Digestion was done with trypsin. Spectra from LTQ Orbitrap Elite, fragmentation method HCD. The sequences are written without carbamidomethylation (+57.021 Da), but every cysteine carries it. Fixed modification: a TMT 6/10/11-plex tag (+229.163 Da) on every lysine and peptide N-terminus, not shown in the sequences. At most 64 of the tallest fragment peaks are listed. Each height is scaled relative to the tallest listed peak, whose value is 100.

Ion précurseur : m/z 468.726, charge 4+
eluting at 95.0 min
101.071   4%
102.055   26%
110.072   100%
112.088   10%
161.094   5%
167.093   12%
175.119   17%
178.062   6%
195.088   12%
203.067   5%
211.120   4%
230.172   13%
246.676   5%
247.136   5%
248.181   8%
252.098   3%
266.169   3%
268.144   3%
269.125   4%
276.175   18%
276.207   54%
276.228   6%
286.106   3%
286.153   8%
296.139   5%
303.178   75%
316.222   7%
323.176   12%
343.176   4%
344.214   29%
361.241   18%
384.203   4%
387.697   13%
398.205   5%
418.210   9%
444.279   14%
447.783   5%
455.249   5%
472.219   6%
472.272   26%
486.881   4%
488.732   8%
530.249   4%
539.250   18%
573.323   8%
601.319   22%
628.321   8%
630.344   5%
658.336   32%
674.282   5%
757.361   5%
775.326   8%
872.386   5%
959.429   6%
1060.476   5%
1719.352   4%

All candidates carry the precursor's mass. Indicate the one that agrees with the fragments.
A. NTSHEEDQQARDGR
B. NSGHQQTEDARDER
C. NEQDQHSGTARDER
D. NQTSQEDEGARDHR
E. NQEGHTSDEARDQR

Choice E, NQEGHTSDEARDQR. Series b and y, matched ions: 2 for A, 2 for B, 3 for C, 4 for D and 12 for E.

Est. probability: 0.99
Assignments: 175.119: y1; 303.178: y2; 418.210: y3; 323.176: y5 2+; 387.697: y6 2+; 488.732: y8 2+; 539.250: y9 2+; 344.214: b1; 472.272: b2; 601.319: b3; 658.336: b4; 398.205: b5 2+; 286.153: y2-NH3; 628.321: y5-NH3; 757.361: y6-NH3; 872.386: y7-NH3; 959.429: y8-NH3; 1060.476: y9-NH3; 530.249: y9-H2O 2+; 455.249: b2-NH3; 316.222: a1; 444.279: a2; 573.323: a3; 630.344: a4; 167.093: int GH-CO; 195.088: int GH; 203.067: int SD; 343.176: int ARD; 472.219: int DEAR; 101.071: imm(Q); 102.055: imm(E); 110.072: imm(H); 112.088: imm(R-NH3); 230.172: cleaved tag